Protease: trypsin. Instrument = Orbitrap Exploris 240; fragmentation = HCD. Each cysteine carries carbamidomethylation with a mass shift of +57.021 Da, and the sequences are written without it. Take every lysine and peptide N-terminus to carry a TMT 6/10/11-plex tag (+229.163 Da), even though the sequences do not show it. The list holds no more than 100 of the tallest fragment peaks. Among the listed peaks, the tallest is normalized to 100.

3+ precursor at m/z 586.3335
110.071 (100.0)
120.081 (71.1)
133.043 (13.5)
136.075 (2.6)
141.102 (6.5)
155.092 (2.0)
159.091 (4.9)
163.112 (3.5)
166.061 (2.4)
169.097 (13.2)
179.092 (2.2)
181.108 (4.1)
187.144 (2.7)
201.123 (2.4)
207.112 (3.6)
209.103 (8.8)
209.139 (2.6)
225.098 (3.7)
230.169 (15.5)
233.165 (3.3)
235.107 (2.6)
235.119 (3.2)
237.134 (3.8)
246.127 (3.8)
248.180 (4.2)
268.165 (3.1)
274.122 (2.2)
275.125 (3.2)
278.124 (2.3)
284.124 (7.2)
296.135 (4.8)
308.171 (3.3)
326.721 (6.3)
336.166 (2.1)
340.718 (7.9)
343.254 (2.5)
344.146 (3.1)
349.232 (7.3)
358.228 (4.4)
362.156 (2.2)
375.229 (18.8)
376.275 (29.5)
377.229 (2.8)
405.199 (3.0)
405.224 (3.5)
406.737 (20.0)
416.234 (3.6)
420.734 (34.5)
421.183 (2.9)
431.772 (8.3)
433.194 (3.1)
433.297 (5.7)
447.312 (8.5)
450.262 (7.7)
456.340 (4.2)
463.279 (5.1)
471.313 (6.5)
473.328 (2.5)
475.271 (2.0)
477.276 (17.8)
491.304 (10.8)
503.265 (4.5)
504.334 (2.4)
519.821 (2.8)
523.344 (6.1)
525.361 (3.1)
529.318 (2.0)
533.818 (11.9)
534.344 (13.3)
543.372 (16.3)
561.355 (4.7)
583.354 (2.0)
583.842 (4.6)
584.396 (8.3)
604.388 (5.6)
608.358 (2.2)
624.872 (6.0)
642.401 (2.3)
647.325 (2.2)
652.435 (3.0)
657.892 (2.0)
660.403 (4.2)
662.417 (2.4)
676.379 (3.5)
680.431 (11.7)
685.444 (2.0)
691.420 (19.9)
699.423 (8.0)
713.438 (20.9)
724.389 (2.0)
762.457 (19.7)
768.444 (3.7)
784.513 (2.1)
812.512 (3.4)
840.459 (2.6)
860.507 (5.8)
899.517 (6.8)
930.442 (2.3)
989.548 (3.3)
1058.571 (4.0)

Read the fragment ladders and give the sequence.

The neutral mass of the precursor (m/z 586.3335, 3+) is 1755.979 Da.

y series, C-terminal end first, starting from the mass of water plus a proton (19.018):
y1 376.275: +357.257 = K(+229.16)
y2 447.312: +71.037 = A
y3 534.344: +87.032 = S
y5 768.444: +234.100 = a gap that could be A + Y, or F + S, or H + P
Mass difference, last y ion to MH+: 988.54 = a stretch of undetermined residues

b ladder (N-terminus first), start = proton (1.007):
b1 358.228: +357.221 = Q with the terminal +229.16
b2 471.313: +113.085 = L/I
b3 584.396: +113.083 = L/I
b4 713.438: +129.042 = E
b5 860.507: +147.069 = F
b6 989.548: +129.041 = E

From these steps alone: QLLEFE(234.100 Da)SAK. L is written for L/I.

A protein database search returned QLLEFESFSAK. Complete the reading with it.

SF weighs 234.100, for the gap of 234.100.
The whole peptide comes to 1755.981 Da, against 1755.979 measured.

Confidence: confident, 99%
Annotation:
y1 376.275
y2 447.312
y3 534.344
y5 768.444
b1 358.228
b2 471.313
b3 584.396
b4 713.438
b5 860.507
b6 989.548
b7-H2O 1058.571
a4 685.444
imm(F) 120.081
whole tag 230.169
Apparently also in the isolation window: LLSHCLLVTLASHHPADFTPAVHASLDK, 6+, precursor 585.66. Ions: b2 456.340, y2 491.304, b3 543.372, y3 604.388, b4 680.431, y4 691.420, y5 762.457, b5 840.459, y6 899.517